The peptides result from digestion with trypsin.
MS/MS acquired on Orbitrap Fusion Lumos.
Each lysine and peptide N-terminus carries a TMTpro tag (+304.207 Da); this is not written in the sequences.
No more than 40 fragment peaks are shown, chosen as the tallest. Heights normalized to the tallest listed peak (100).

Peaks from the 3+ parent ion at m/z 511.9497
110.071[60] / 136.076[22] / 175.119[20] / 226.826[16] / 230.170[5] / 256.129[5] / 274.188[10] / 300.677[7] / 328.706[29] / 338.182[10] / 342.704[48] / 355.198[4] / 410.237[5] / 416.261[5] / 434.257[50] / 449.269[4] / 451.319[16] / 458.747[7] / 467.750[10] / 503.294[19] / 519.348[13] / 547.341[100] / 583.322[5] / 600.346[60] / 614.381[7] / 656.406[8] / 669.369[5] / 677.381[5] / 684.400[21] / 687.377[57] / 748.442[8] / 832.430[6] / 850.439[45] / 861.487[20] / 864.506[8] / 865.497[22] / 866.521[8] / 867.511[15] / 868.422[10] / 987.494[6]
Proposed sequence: ELHYSPSAVAR - 99%
PTMs: only the fixed ones; Chemical formula: C62[13C]7H109N17[15N]2O20; Theoretical neutral mass: 1532.8272 Da; Mass error: +0.1 ppm; Explained intensity: 75%; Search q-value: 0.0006; Neutral mass: 1532.827 Da; Order not fixed by the main ion series: A8-A10
Peak labels:
547.341 → b2
110.071 → immonium H
600.346 → y6
687.377 → y7
434.257 → b1
342.704 → b3 2+
850.439 → y8
136.076 → immonium Y
684.400 → b3
175.119 → y1
503.294 → y5
519.348 → a2
467.750 → b5 2+
656.406 → a3
300.677 → y6 2+
458.747 → b5-H2O 2+
832.430 → y8-H2O
987.494 → y9
416.261 → y4
669.369 → y7-H2O
256.129 → PSA internal
583.322 → y6-NH3
355.198 → PSAV internal